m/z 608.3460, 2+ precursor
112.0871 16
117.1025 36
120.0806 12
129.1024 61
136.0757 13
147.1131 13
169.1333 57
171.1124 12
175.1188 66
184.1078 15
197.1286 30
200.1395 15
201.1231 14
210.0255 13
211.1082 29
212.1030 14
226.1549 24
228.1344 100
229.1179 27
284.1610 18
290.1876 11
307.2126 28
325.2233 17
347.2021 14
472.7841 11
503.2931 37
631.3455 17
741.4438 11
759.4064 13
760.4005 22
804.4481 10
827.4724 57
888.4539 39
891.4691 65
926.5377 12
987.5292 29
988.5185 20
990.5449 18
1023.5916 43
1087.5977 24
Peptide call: KPVSGAAM[+15.9949]GLIR
Probability: 0.90
Chemical formula: C52H94N16O15S | Intensity explained: 37% | Backbone bonds with an ion: 5 of 11 | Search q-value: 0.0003 | Residues the ladder does not order: G5-I11
Fragment matches:
- y_1, 175.1188
- y_9, 891.4691
- y_9-CH4SO, 827.4724
- y_11-CH4SO, 1023.5916
- b_3-H2O, 307.2126
- b_2, 226.1549
- y_11, 1087.5977
- internal PVS, 284.1610
- y_10, 990.5449
- b_3, 325.2233
- imm(R-NH3), 112.0871
- y_10-CH4SO, 926.5377
- y_8, 804.4481

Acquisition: Species: Synechococcus elongatus PCC 7942 = FACHB-805. Conditions of this sample: strain: PCC 7942; material: cells; genotype: sucrose export strain (CscB-SPS); extract: streptavidin-enriched biotinylated proteins; comparison: RpaA-APEX2 bait versus parent strain without fusion. The protease here was trypsin. MS used: Q Exactive. The peak lists were processed by MaxQuant, which moves fragments of known charge to their 1+ m/z.